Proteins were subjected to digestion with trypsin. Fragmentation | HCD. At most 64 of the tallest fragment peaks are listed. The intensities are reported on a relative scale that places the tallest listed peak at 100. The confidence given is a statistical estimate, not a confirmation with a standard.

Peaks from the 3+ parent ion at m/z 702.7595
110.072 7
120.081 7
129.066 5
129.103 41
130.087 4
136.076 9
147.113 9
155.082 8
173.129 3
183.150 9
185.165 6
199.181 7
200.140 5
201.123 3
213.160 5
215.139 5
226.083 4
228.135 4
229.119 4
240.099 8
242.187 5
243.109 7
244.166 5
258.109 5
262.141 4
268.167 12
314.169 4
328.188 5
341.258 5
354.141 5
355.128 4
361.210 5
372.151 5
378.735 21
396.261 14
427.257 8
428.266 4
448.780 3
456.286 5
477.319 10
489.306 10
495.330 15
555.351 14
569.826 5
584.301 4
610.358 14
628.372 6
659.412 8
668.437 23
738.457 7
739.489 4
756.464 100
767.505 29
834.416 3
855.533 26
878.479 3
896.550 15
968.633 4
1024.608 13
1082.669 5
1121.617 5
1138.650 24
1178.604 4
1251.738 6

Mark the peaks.
756.46	y7
129.10	y1-18
767.51	b7
855.53	y8
1138.65	b10
668.44	b6
378.74	y7(2+)
896.55	b8
495.33	internal PGIKV
610.36	internal PGIKVD
396.26	internal PGIK
555.35	b5
1024.61	b9
268.17	internal PGI
489.31	y4
147.11	y1
155.08	internal PG
427.26	internal IVDV
240.10	internal EQ-18
659.41	y6
738.46	y7-18
243.11	internal QN
185.17	internal IV-28
1251.74	b11
328.19	internal IVD
1121.62	b10-17
361.21	y3
354.14	internal EQN-18
200.14	internal NI-28
372.15	internal EQN
258.11	internal EQ
242.19	b2
456.29	b4
1082.67	y10
341.26	b3
569.83	b10(2+)
213.16	internal IV
262.14	y2
130.09	y1-17
428.27	y8(2+)
228.14	internal NI
229.12	internal VE
201.12	internal VE-28
448.78	b8(2+)

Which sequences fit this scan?
KIVDVLVEQNIVPGIKVDK
How sure: 99%

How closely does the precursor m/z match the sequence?
Against the calculated m/z of 702.7559, the error is +5.1 ppm.

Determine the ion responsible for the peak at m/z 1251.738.
Assignment for m/z 1251.738: b11, i.e. the first 11 residues (KIVDVLVEQNI), charge 1+.

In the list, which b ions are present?
b2, b3, b4, b5, b6, b7, b8, b9, b10 and b11.

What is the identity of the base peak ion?
m/z 756.464 represents y7, namely the last 7 residues (PGIKVDK), charge 1+.